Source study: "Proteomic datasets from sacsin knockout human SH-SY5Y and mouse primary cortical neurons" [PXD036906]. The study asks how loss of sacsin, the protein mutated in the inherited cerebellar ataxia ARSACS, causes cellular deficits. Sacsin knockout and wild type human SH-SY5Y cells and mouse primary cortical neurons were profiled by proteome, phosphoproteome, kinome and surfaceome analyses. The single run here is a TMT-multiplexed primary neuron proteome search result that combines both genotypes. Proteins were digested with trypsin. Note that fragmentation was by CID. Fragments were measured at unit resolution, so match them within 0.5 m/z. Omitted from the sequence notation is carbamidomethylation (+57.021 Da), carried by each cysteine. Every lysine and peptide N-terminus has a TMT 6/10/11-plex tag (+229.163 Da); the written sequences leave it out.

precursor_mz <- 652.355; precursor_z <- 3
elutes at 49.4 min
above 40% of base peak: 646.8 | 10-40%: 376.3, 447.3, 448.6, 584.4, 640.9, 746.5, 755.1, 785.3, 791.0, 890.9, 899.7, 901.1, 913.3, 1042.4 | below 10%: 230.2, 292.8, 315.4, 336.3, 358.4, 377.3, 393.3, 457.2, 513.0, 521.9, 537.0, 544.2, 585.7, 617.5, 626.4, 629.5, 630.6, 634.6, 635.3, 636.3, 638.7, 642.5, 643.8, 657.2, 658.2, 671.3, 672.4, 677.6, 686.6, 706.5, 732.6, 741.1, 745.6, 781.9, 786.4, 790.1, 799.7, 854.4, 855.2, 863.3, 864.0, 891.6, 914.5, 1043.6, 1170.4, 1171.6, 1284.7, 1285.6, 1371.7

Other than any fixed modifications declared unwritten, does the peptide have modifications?
No, none to report.

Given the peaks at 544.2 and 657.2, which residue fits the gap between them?
Spacing 113.0 -> leucine or isoleucine (L/I), residue mass 113.1.

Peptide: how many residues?
It has 12 residues.

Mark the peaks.
y1 at 376.3 | y2 at 447.3 | y3 at 584.4 | y3²⁺ at 292.8 | y4 at 671.3 | y10²⁺ at 706.5 | y11²⁺ at 799.7 | b2 at 544.2 | b3 at 657.2 | b8 at 1284.7 | b9 at 1371.7 | b10²⁺ at 755.1 | y9-H2O²⁺ at 640.9 | y6-NH3²⁺ or y6-H2O²⁺ at 448.6 | y7²⁺ or b6²⁺ at 521.9 | y5 or b4 at 785.3 | y6 or b5 at 913.3 | y7 or b6 at 1042.4 | y1 isotope at 377.3 | b3 isotope at 658.2 | y4 isotope at 672.4 | b8 isotope at 1285.6

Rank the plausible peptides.
QWLQQEQNSHAK (firm)

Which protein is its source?
Hexosaminidase D (Hexd, Q3U4H6), residues 161 to 172.